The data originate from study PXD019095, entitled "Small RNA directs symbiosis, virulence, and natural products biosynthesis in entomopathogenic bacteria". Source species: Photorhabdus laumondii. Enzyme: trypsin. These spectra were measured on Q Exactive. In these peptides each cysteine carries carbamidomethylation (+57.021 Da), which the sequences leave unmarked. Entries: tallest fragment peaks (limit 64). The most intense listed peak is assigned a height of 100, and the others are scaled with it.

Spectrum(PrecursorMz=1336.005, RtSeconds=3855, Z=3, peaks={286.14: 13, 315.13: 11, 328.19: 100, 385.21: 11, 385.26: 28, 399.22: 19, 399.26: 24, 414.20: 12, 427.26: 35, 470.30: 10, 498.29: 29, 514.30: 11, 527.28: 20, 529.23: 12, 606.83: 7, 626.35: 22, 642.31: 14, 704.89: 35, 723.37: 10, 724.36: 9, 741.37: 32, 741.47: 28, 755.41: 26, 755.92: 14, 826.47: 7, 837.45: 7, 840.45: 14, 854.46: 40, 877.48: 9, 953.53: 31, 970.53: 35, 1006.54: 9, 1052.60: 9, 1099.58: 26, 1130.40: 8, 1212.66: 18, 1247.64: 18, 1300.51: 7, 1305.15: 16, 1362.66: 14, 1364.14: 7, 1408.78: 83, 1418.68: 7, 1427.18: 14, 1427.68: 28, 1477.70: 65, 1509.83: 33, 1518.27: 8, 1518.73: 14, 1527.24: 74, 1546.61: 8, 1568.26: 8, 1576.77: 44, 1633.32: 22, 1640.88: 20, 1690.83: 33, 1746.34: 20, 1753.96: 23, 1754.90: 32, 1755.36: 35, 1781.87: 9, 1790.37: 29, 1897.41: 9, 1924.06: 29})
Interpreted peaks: 385.26: y3 | 514.30: y4 | 741.47: y6 | 970.53: y9 | 1099.58: y10 | 1212.66: y11 | 606.83: y11 2+ | 1408.78: y13 | 704.89: y13 2+ | 1509.83: y14 | 1640.88: y15 | 1753.96: y16 | 877.48: y16 2+ | 1924.06: y18 | 1247.64: y23 2+ | 1305.15: y24 2+ | 1362.66: y25 2+ | 1427.18: y26 2+ | 1477.70: y27 2+ | 1527.24: y28 2+ | 1576.77: y29 2+ | 1690.83: y31 2+ | 1790.37: y33 2+ | 1897.41: y35 2+ | 328.19: b3 | 427.26: b4 | 498.29: b5 | 626.35: b6 | 741.37: b7 | 854.46: b8 | 953.53: b9 | 1052.60: b10 | 1518.73: b28 2+ | 1418.68: y26-NH3 2+ | 1568.26: y29-NH3 2+ | 1746.34: y32-NH3 2+ | 1781.87: y33-NH3 2+ | 723.37: b7-H2O | 724.36: b7-NH3 | 837.45: b8-NH3 | 399.26: a4 | 470.30: a5 | 826.47: a8 | 286.14: int. DVA | 315.13: int. AQD | 385.21: int. VDVA | 399.22: int. DGIL | 414.20: int. DVAQ | 1427.68: y26 2+ M+1
Top hit: LVDVAQDLVVTEDDCGTHDGILMTPVIEGGDVKEPLR [confident, 99%]
Modifications: only the fixed ones
Bonds covered: 24 of 36
Source protein: DNA-directed RNA polymerase subunit beta' (rpoC, Q7N9A3)
Protein positions: 800-836
Species: Photorhabdus laumondii
Neutral mass: 4004.993 Da
Order taken from the database: L1-V2, C15-D19, G20-I21, P25-V26, G29-D31, V32-K33, P35-R37